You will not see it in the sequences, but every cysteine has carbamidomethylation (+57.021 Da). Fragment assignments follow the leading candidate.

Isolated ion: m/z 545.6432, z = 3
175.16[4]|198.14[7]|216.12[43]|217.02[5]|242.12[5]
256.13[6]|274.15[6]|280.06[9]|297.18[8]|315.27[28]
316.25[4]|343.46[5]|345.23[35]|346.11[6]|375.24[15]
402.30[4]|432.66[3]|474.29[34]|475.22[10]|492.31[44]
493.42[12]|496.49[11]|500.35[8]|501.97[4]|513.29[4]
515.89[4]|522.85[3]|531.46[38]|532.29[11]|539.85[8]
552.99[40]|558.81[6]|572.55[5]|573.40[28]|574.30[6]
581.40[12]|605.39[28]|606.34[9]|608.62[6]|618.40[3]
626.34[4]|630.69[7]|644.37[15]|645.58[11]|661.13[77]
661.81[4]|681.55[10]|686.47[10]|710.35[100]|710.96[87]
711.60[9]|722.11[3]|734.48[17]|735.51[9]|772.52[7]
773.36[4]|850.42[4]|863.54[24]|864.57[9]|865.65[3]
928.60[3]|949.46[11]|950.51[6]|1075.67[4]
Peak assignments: 175.16 y1 +R; 345.23 y3 +GL; 492.31 y4 +F; 605.39 y5 +L; 734.48 y6 +E; 863.54 y7 +E; 496.49 y8++ +K; 552.99 y9++ +L; 661.13 y11++ +SE; 710.35 y12++ +V; 216.12 b2 +SK; 315.27 b3 +V; 402.30 b4 +S; 531.46 b5 +E; 644.37 b6 +L; 772.52 b7 +K; 515.89 b9++ +EE; 572.55 b10++ +L; 198.14 b2-H2O; 297.18 b3-H2O; 513.29 b5-H2O; 626.34 b6-H2O; 474.29 y4-H2O or y12+++; 493.42 y4 iso1; 532.29 b5 iso1; 606.34 y5 iso1; 735.51 y6 iso1; 773.36 b7 iso1; 864.57 y7 iso1
Peptide: SKVSELKEELFGLR - confident
PTMs: none; Molecular formula: C73H123N19O23; Precursor error: +2.4 ppm; Share of listed intensity explained: 66%; Protein: Large ribosomal subunit protein uL29 (rpmC, U1F6Q0); Order taken from the database: S1-K2, G12-L13

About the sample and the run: The sample comes from Cutibacterium granulosum DSM 20700. Protease used: trypsin. Fragment spectra were generated by CID and measured on Orbitrap Fusion Lumos. MS2 resolution: low (0.5 m/z tolerance).